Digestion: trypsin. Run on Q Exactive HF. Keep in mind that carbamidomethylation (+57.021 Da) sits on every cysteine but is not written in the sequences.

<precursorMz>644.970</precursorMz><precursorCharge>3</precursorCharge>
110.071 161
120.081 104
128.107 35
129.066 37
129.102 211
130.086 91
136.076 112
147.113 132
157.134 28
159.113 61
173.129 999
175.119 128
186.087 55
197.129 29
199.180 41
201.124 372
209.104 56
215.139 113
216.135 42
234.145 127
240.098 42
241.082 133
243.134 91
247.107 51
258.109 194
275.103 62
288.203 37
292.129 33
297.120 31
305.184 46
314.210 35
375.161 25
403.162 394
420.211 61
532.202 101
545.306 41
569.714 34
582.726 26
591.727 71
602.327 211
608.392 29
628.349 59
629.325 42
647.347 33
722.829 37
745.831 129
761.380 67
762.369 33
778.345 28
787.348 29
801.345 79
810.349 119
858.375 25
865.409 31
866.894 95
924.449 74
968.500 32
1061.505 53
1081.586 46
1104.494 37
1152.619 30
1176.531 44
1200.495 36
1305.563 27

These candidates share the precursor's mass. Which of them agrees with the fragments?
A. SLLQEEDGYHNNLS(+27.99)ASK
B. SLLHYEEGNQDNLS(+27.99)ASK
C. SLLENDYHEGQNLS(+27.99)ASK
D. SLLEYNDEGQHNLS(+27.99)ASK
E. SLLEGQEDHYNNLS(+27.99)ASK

E.

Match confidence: good
Assigned peaks: 110.071 immonium H, 129.102 y1-H2O, 130.086 y1-NH3, 136.076 immonium Y, 147.113 y1, 173.129 a2, 186.087 int GQ, 201.124 b2, 215.139 int LE-CO, 216.135 y2-H2O, 234.145 y2, 240.098 int QE-H2O, 243.134 int LE, 258.109 int QE, 305.184 y3, 314.210 b3, 420.211 y4, 629.325 y6-H2O, 745.831 y13++, 761.380 y7, 801.345 y14-H2O++, 810.349 y14++, 858.375 y15-NH3++, 866.894 y15++, 924.449 y8, 1061.505 y9, 1176.531 y10, 1305.563 y11